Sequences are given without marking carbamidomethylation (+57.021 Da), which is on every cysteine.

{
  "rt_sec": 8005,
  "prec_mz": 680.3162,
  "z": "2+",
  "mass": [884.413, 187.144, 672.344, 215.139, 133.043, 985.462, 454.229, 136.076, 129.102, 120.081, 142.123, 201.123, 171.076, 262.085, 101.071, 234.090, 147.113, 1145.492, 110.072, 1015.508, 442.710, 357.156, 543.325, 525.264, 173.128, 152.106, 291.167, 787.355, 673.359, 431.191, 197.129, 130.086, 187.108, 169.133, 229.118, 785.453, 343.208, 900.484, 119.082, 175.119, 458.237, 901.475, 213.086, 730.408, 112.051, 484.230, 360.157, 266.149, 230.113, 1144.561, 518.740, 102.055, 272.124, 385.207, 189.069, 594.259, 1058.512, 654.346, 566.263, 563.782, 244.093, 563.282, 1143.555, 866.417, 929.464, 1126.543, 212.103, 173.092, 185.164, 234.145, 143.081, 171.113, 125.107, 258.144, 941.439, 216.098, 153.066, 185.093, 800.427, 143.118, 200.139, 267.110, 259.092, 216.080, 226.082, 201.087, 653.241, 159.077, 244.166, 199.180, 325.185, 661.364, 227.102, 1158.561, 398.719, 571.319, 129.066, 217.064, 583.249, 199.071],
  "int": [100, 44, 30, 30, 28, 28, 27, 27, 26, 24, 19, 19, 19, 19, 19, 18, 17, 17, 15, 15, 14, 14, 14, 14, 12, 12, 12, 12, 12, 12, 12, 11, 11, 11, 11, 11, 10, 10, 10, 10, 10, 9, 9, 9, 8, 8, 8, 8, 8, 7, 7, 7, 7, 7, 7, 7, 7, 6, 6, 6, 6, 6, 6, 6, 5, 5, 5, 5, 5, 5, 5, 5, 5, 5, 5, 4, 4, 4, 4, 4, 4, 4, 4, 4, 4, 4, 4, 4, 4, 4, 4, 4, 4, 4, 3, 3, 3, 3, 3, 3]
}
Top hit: LTCTPDFAYGSK (0.99)
Modified residues: only the fixed ones | Calculated mass: 1358.6177 Da | Mass error: +0.1 ppm | Backbone bonds with an ion: 9 of 11 | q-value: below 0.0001 | Stretches of unproven order: L1-T2, D6-F7
Fragment assignments: 120.081 immonium F | 129.102 y1-H2O+ | 130.086 y1-NH3+ | 133.043 immonium C(cam) | 136.076 immonium Y | 147.113 y1+ | 185.093 int. PD-CO | 187.144 a2+ | 197.129 b2-H2O+ | 213.086 int. PD | 215.139 b2+ | 234.090 int. TC-CO | 234.145 y2+ | 262.085 int. TC | 291.167 y3+ | 357.156 b3-H2O+ | 360.157 int. PDF | 431.191 int. PDFA | 442.710 y8++ | 454.229 y4+ | 484.230 y9-H2O++ | 525.264 y5+ | 594.259 int. PDFAY | 787.355 y7+ | 884.413 y8+ | 985.462 y9+ | 1145.492 y10+

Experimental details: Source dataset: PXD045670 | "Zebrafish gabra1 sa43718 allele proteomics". The sample material stems from Danio rerio. The sample: material: whole brain homogenate. Peptides were produced with trypsin as the protease. Mass spectrometer: Q Exactive.